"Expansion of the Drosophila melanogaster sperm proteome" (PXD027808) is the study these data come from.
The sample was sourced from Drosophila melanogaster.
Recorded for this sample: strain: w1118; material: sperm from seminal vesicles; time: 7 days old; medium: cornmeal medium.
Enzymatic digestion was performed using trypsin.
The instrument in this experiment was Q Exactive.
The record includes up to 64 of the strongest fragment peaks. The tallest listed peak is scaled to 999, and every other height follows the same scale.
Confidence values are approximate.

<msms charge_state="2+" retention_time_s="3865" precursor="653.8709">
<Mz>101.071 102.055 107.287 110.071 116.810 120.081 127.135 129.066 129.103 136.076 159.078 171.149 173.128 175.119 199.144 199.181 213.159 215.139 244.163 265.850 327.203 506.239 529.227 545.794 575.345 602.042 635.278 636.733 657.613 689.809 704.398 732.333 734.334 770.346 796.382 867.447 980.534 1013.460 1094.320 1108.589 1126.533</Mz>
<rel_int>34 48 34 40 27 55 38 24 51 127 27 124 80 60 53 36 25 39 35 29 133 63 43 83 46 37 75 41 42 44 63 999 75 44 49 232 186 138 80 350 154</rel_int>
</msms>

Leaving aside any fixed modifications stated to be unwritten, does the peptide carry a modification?
No, none.

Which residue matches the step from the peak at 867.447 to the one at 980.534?
The spacing comes out at 113.087. That corresponds to leucine or isoleucine (L/I), residue mass 113.084.

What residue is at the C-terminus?
Arginine [R].

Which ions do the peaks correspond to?
175.119 -> y1, 575.345 -> y5, 704.398 -> y6, 867.447 -> y7, 980.534 -> y8, 1108.589 -> y9, 199.144 -> b2, 327.203 -> b3, 545.794 -> y9-18^2, 171.149 -> a2, 101.071 -> Imm-Q, 102.055 -> Imm-E, 136.076 -> Imm-Y

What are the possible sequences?
VVQLYETSLVR 0.99
Likely also present: AYVVHAEENLVPEMEAR, charge 3, m/z 652.99; its peaks: 506.239 -> y4, 635.278 -> y5, 732.333 -> y6, 1013.460 -> b9